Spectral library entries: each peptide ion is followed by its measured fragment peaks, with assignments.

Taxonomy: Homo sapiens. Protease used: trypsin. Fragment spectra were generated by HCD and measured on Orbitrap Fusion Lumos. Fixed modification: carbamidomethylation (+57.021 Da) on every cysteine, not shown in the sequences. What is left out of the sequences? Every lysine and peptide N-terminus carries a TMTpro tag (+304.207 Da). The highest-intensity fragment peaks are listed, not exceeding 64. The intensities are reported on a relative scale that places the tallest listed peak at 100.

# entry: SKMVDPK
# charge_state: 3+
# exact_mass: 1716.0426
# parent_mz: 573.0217
No.	peak_mz	RA %	Annotation
1	110.071	46
2	120.081	2
3	178.403	3
4	178.410	27
5	179.092	2
6	185.164	2
7	197.103	5
8	223.155	2
9	225.098	2
10	230.170	4
11	251.150	3
12	274.690	3	y2^2
13	305.214	3	whole tag
14	323.225	2
15	338.182	2
16	353.226	1
17	387.237	1
18	388.288	3
19	392.247	4	b1
20	393.255	2
21	394.253	2
22	398.753	6
23	407.759	24
24	412.250	1
25	412.751	25
26	418.299	1
27	421.254	3
28	421.757	49
29	451.320	22	y1
30	464.301	4
31	465.245	2
32	478.298	17	b3^2
33	505.331	9
34	513.834	2
35	520.341	2
36	527.833	4	b4^2
37	547.371	4
38	548.373	100	y2
39	564.404	2
40	585.346	12	b5^2
41	590.420	2
42	598.388	1
43	618.415	24
44	645.389	2	y3-H2O
45	663.400	17	y3
46	677.451	2
47	687.436	21
48	704.445	2
49	705.447	69
50	755.355	2
51	762.468	14	y4
52	778.460	1
53	781.465	2
54	814.509	2
55	824.496	3
56	842.505	7
57	868.439	1
58	875.551	5
59	955.590	2	b3
60	965.525	2
61	1009.551	1
62	1014.569	2
63	1054.656	1	b4
64	1169.684	6	b5
END
Confidence in the match: 99%

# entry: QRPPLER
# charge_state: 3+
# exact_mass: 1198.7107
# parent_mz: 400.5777
No.	peak_mz	RA %	Annotation
1	110.071	47
2	112.087	13	imm. R-NH3
3	115.087	9
4	116.071	8
5	120.069	5
6	156.077	15
7	157.108	5	y1-H2O
8	158.092	12	y1-NH3
9	175.119	81	y1
10	178.407	61
11	211.144	5	internal PL
12	221.103	7
13	226.118	5
14	239.114	9
15	251.114	6
16	267.109	5
17	268.140	5
18	269.124	6
19	270.648	10
20	274.187	10
21	281.193	8
22	287.135	5	y2-NH3
23	295.191	13	b2^2
24	304.161	7	y2
25	305.214	27	whole tag
26	306.179	12	y5^2
27	322.241	6
28	323.225	21
29	335.204	5	b3-NH3^2
30	343.717	9	b3^2
31	348.257	9
32	364.251	6
33	376.252	18
34	403.230	10
35	417.246	6	y3
36	433.273	17	b1
37	434.788	12
38	437.239	8	internal PPLE
39	448.786	5	b5^2
40	450.300	15
41	454.266	9
42	455.249	9
43	497.272	8	y4-NH3
44	499.309	6
45	511.282	7
46	511.782	9
47	513.788	7
48	514.297	47	y4
49	519.296	6
50	519.794	15
51	520.294	21
52	522.302	17
53	522.804	29
54	540.289	6
55	551.318	10
56	560.300	12
57	572.347	11	b2-NH3
58	593.340	8	y5-H2O
59	594.324	14	y5-NH3
60	611.351	100	y5
61	750.424	18	y6-NH3
62	824.407	7
63	870.487	5
64	878.483	5
END
Confidence in the match: 99%